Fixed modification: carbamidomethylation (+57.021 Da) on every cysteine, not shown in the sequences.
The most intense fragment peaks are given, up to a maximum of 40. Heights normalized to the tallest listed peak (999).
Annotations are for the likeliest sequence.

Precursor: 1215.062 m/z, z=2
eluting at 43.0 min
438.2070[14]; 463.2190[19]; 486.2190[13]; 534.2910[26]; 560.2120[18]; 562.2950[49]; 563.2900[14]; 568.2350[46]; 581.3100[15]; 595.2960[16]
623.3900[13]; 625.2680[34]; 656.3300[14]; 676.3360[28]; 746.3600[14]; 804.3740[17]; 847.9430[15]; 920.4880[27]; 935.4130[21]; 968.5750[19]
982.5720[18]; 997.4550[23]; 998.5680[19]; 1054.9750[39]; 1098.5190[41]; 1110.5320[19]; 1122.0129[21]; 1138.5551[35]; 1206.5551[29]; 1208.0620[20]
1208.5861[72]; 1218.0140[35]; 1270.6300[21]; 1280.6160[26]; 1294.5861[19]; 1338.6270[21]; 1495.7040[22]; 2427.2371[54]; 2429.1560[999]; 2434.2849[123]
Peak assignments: y4 at 568.2350, y12 at 1208.5861, y15 +GTE at 1495.7040, b4 at 463.2190, b5 +V at 562.2950, b6 +N at 676.3360, y16-NH3²⁺ at 804.3740, a5 at 534.2910, precursor-NH3²⁺ at 1206.5551
Peptide call: SFVEVNEEGTEAAAATAAIMMMR
How sure: 90%
Modifications: none
Chemical formula: C101H165N27O36S3
Explained intensity: 15%
Backbone bonds with an ion: 6 of 22
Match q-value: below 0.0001
Source protein: Serpin B6 (SERPINB6, P35237)
Protein positions: 319-341
Precursor neutral mass: 2428.109 Da

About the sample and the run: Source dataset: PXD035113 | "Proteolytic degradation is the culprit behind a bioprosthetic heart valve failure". Organism of origin: Homo sapiens. The sample was digested using trypsin. Instrument: maXis.